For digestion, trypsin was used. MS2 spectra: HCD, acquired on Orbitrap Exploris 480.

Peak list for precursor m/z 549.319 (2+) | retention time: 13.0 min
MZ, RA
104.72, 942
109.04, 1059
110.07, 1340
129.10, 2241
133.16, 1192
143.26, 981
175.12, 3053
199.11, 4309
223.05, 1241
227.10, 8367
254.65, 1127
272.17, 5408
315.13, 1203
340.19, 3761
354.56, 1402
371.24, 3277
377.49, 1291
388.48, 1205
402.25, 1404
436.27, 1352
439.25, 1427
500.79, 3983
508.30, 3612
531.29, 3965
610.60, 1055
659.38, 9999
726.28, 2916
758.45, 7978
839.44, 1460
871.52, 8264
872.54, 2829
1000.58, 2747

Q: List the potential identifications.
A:
1. PELVKENIR	high

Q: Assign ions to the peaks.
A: 659.38 y5; 227.10 b2; 871.52 y7; 758.45 y6; 199.11 a2; 500.79 y8++; 531.29 y4; 340.19 b3; 175.12 y1; 1000.58 y8; 439.25 b4; 402.25 y3; 436.27 y7++

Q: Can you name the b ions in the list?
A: b2, b3 and b4.